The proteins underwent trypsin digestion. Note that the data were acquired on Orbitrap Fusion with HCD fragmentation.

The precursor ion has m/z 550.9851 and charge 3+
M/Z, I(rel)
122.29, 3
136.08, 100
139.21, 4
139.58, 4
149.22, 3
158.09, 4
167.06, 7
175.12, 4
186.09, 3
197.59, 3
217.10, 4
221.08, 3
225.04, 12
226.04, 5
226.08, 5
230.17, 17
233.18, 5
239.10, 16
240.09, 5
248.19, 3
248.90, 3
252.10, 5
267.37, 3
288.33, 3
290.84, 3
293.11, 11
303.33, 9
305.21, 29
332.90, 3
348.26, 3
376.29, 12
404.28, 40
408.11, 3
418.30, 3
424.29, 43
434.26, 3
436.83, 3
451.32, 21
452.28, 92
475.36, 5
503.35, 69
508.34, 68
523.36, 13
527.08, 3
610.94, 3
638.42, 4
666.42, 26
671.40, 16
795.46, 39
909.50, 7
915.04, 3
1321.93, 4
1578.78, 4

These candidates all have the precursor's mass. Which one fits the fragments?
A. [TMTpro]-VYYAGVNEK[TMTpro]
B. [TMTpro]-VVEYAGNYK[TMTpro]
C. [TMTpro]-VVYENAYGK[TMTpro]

Answer: C
b and y ions matched to peaks: 2 for A, 4 for B and 8 for C.

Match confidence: very high
Fragment ions: y1 +K[TMTpro] at 451.32 | y2 +G at 508.34 | y3 +Y at 671.40 | b1 +[TMTpro]-V at 404.28 | b2 +V at 503.35 | b3 +Y at 666.42 | b4 +E at 795.46 | b5 +N at 909.50 | a1 at 376.29 | a2 at 475.36 | a3 at 638.42 | internal NA-CO at 158.09 | internal NA at 186.09 | internal YE at 293.11 | imm. Y at 136.08 | tag ion at 305.21